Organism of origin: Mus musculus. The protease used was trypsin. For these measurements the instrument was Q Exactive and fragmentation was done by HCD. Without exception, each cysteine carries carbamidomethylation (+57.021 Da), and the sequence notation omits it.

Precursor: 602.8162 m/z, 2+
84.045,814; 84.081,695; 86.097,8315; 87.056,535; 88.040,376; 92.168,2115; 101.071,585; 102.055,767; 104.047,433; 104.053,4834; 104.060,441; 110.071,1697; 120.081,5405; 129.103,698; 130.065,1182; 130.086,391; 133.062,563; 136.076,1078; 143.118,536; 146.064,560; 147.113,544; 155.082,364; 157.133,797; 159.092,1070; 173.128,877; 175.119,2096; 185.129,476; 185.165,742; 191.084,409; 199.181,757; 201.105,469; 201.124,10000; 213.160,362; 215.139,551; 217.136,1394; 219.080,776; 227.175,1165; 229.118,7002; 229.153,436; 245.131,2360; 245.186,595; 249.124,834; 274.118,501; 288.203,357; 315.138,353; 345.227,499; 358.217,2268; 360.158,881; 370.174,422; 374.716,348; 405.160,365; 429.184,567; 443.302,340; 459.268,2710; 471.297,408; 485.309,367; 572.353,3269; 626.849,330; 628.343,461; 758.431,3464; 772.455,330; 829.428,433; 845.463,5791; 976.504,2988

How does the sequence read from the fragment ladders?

With a charge of 2+, the precursor at m/z 602.8162 amounts to 1203.618 Da as a neutral molecule.

Reading the y ions from the C-terminus, with water plus a proton (19.018) as the start:
y1 175.119: +156.101 = R
y2 288.203: +113.084 = L/I
y3 345.227: +57.024 = G
y4 459.268: +114.041 = N
y5 572.353: +113.085 = L/I
y6 758.431: +186.078 = W
y7 845.463: +87.032 = S
y8 976.504: +131.041 = M
Subtracting the last y ion from MH+: 228.12 = a mass that would fit D + L/I, or E + V

Reading the b ions from the N-terminus, with a proton (1.007) as the start:
b2 229.118: +228.111 = a mass that would fit D + L/I, or E + V, or M + P
b3 360.158: +131.040 = M

That gives [228.111]MSWLNGLR; these steps do not settle the rest. Mass does not tell L from I, so L stands for either.

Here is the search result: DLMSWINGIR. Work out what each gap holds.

DL weighs 228.111, for the gap of 228.111.
The whole peptide comes to 1203.607 Da, against 1203.618 measured.

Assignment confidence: firm
Explained peaks: y1 at 175.119; y2 at 288.203; y3 at 345.227; y4 at 459.268; y5 at 572.353; y6 at 758.431; y7 at 845.463; y8 at 976.504; b2 at 229.118; b3 at 360.158; b4-18 at 429.184; a1 at 88.040; a2 at 201.124; int MS-28 at 191.084; int LM-28 at 217.136; int MS at 219.080; int LM at 245.131; int SW at 274.118; int MSW at 405.160; immonium L/I at 86.097; immonium N at 87.056; immonium M at 104.053; immonium W at 159.092